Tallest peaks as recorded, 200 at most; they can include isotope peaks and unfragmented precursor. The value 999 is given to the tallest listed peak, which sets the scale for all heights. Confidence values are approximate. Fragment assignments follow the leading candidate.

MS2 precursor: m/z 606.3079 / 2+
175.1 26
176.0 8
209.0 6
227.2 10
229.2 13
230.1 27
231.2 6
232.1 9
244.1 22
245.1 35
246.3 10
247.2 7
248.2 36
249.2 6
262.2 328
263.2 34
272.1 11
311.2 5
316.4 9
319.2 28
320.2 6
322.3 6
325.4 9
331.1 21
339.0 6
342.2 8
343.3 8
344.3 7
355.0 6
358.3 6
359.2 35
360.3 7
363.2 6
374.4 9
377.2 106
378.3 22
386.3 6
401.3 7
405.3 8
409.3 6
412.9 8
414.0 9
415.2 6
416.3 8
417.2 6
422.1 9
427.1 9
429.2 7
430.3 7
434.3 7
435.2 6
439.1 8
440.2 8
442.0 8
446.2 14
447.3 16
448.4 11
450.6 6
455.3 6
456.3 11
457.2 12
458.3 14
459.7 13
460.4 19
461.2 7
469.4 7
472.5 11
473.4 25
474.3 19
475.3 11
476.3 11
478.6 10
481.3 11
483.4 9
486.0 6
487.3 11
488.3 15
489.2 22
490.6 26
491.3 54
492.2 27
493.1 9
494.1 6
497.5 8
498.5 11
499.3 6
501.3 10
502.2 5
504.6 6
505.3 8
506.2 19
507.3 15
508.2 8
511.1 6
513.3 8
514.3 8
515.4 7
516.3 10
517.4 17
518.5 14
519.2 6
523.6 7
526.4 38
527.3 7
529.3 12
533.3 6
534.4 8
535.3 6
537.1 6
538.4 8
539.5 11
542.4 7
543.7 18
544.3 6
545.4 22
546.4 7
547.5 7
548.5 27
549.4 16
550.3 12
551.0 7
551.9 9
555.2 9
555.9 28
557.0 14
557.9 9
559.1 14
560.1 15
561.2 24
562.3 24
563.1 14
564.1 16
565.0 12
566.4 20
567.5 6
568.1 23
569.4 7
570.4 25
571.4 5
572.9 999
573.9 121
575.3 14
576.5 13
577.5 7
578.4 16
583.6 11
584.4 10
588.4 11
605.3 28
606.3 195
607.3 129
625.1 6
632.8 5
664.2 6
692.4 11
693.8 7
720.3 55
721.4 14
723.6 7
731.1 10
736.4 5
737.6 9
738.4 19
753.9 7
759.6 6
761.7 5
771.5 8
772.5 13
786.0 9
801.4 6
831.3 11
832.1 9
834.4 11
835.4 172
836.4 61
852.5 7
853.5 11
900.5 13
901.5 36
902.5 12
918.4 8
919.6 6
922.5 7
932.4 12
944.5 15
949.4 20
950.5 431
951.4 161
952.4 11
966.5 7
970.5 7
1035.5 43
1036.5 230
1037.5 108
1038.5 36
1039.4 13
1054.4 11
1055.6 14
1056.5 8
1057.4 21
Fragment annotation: 175.1: y1, 262.2: y2, 377.2: y3, 720.3: b4, 835.4: b5, 950.5: b6, 244.1: y2-H2O, 245.1: y2-NH3, 331.1: a1, 545.4: a3, 378.3: y3 isotope, 721.4: b4 isotope, 951.4: b6 isotope
Interpretation: (+229.16)-ETLFN(+0.98)DSR [85%]
Backbone bonds with an ion: 4 of 7; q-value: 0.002; Precursor neutral mass: 1210.601 Da; Order taken from the database: E1-F4

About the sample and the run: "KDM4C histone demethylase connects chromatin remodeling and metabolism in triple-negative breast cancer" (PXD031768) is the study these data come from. Organism: Homo sapiens. Sample details: extract: KDM4C chromatin immunoprecipitation (RIME). The proteins underwent trypsin digestion. The spectra come from LTQ Orbitrap Velos, and fragmentation was by CID. Fragment m/z values are accurate only to about 0.5.